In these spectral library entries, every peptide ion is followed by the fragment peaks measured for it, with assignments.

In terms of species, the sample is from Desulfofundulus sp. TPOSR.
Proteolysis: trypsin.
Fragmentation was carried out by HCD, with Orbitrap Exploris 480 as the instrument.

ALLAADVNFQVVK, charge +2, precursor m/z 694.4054
(579.8211; 100)
(1019.5568; 56) <y9>
(185.1291; 56) <b2>
(272.1732; 53)
(1090.5947; 48) <y10>
(129.1029; 45) <y1-H2O>
(157.1342; 37) <a2>
(948.5163; 32) <y8>
(298.2136; 31) <b3>
(1158.6383; 26)
(520.3137; 26)
(110.0717; 22)
(1061.5807; 22)
(203.1027; 19)
(734.4288; 18) <y6>
(175.1200; 18)
(933.5251; 17)
(833.4905; 17) <y7>
(251.1515; 17)
(223.1566; 17)
(147.1132; 16) <y1>
(136.0761; 16)
(1203.6808; 15) <y11>
(747.4424; 14)
(226.1206; 13)
(642.3556; 12)
(976.5438; 12)
(155.0827; 12)
(1004.5547; 11)
(639.3287; 11)
(120.0815; 11) <immonium F>
(763.4064; 10)
(231.0994; 10)
(718.8774; 9)
(199.1822; 9)
(904.9683; 9)
(369.2524; 9) <b4>
(310.1783; 9)
(831.4537; 8)
(765.9304; 8)
(620.3786; 8) <y5>
(1101.6094; 8)
(327.2063; 8) <QVV internal>
(473.3085; 7) <y4>
(821.4517; 7)
(102.0557; 7)
(875.4912; 7)
(849.4656; 7)
(197.1301; 7)
(482.2248; 7)
(508.2995; 7)
(1102.5894; 7)
(633.3944; 7)
(130.0870; 7) <y1-NH3>
(597.3505; 7)
(253.1934; 7)
(611.3240; 6)
(213.0890; 6)
(588.8331; 6)
(593.3517; 6)
(509.2199; 6)
(215.1404; 6)
(1002.5489; 6)
(322.1891; 6)
Chance of being right: 99%

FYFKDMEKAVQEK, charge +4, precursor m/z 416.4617
(120.0811; 100) <immonium F>
(136.0760; 43) <immonium Y>
(129.1026; 32) <y1-H2O>
(283.1451; 20) <a2>
(603.3152; 17) <y10++>
(574.3219; 12) <y5>
(539.2691; 10) <y9++>
(451.5694; 9) <y11+++>
(173.1287; 7)
(505.9224; 7) <y12+++>
(677.3491; 7) <y11++ M+1>
(676.8496; 7) <y11++>
(630.3920; 6)
(503.2837; 6) <y4>
(702.4169; 5) <y6>
(147.1131; 5) <y1>
(621.3195; 4)
(404.2144; 4) <y3>
(130.0866; 4) <y1-NH3>
(258.1458; 4) <y2-H2O>
(629.3937; 4)
(1077.5287; 4) <y9>
(276.1570; 3) <y2>
(387.1899; 3) <y3-NH3>
(240.1346; 3)
(481.7514; 3) <y8++>
(311.1398; 3) <b2>
(594.8073; 3) <y10-NH3++>
(575.3384; 3)
(620.3200; 3)
(102.0553; 3) <immonium E>
(386.2036; 3) <y3-H2O>
(183.1494; 3)
(351.7107; 2) <y6++>
(831.4585; 2) <y7>
(103.0546; 2)
(554.2646; 2) <YFKD internal>
(143.1181; 2)
(628.3887; 2)
(530.2608; 2) <y9-H2O++>
(734.4081; 2)
(1060.5215; 2)
(391.1996; 2) <FKD internal>
(962.4995; 2) <y8>
(632.3074; 2)
(219.0802; 2) <DM-CO internal>
(407.2288; 2) <y7-H2O++>
(201.1239; 2)
(530.7552; 2) <y9-NH3++>
(445.8957; 2)
(402.5448; 1) <y10+++>
(594.3113; 1) <y10-H2O++>
(101.0712; 1) <immonium Q>
(685.3268; 1)
(651.2793; 1)
(504.2072; 1)
(175.1185; 1)
(674.3212; 1)
(247.0752; 1) <DM internal>
(814.3565; 1) <b6-H2O>
(299.1728; 1) <AVQ internal>
(244.1298; 1) <KD internal>
(343.1993; 1) <y6-NH3++>
(490.9135; 1)
Chance of being right: 99%

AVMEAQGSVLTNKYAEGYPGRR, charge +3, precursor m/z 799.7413
(884.4665; 100) <y16++>
(984.0139; 87) <y18++>
(948.4951; 67) <y17++>
(1114.0612; 54) <y20++>
(1048.5394; 53) <y19++>
(143.1185; 44) <a2>
(171.1135; 36) <b2>
(261.0916; 30) <ME internal>
(104.0533; 27) <immonium M>
(939.9839; 21) <y17-NH3++>
(855.9559; 18) <y15++>
(762.9035; 17) <y13++>
(332.1293; 16) <MEA internal>
(1040.0275; 14) <y19-NH3++>
(812.9378; 14) <y14++ M+1>
(302.1548; 14) <b3>
(431.1975; 14) <b4>
(743.0384; 12) <y20+++>
(706.3636; 12) <y12++>
(812.4369; 11) <y14++>
(1115.5367; 11)
(656.3430; 11) <b13-H2O++>
(975.5027; 10) <y18-NH3++>
(233.0963; 10) <ME-CO internal>
(1050.0093; 10)
(257.1323; 9)
(875.9594; 8) <y16-NH3++>
(175.1196; 8) <y1>
(1039.5345; 8) <y19-H2O++>
(1105.5487; 8) <y20-NH3++>
(502.2350; 7) <b5>
(939.4856; 7) <y17-H2O++>
(966.9996; 7)
(885.9500; 6)
(626.9885; 6)
(1041.0111; 5)
(705.3878; 5) <y6>
(737.3690; 5)
(693.3556; 5)
(657.0057; 5)
(966.5060; 5)
(474.2410; 4) <a5>
(699.3611; 4) <y19+++>
(353.1908; 4) <y6++>
(460.1936; 4)
(731.3694; 4)
(694.0157; 3)
(109.3942; 3)
(403.2044; 3) <a4>
(794.0611; 3) <precursor-NH3+++>
(875.4564; 3) <y16-H2O++>
(109.3384; 3)
(105.4473; 3)
(105.3914; 3)
(116.5636; 3)
(974.9998; 3) <y18-H2O++>
(644.9974; 3)
(688.0104; 3)
(203.1214; 3) <VM-CO internal>
(200.1039; 3) <AQ internal>
(123.8443; 3)
(626.6584; 3)
(403.1565; 3)
(231.1170; 2) <VM internal>
Chance of being right: 99%

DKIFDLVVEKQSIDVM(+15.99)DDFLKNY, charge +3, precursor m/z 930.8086
(129.1029; 100)
(357.2156; 45) <b3>
(244.1315; 34) <b2>
(226.1189; 34) <b2-H2O>
(831.4634; 32) <b7>
(424.2223; 26) <y3>
(1274.6544; 25)
(1217.6047; 22) <y20++>
(339.2038; 20) <b3-H2O>
(120.0814; 19) <immonium F>
(1096.5481; 18)
(619.3066; 18) <b5>
(775.8831; 16)
(376.1887; 16) <IFD internal>
(1144.5739; 15)
(209.0922; 15)
(925.4908; 14)
(1127.5842; 14)
(732.3971; 14) <b6>
(136.0767; 13) <immonium Y>
(1087.0537; 13)
(832.4487; 13)
(1070.5264; 13)
(1276.5515; 13)
(296.1266; 12) <y2>
(684.3829; 12) <y5>
(1061.4674; 12) <y8>
(1475.6714; 12) <y12>
(1112.5641; 11)
(1128.0723; 11)
(1275.5825; 11) <y10>
(1176.0958; 10)
(1136.0659; 10)
(815.9369; 10) <b14++>
(1243.1421; 9)
(537.3056; 9) <y4>
(1030.5192; 9)
(1062.5037; 9)
(980.4861; 9) <y16++>
(1012.5524; 9)
(101.0717; 9) <immonium Q>
(922.5117; 8)
(711.3495; 8)
(573.2913; 8)
(2701.9534; 8)
(475.2661; 8)
(279.1011; 8) <y2-NH3>
(509.5133; 7)
(631.3470; 7)
(847.4276; 7)
(840.3967; 7)
(129.1144; 7)
(320.7200; 7)
(169.1348; 7)
(103.4175; 7)
Chance of being right: 99%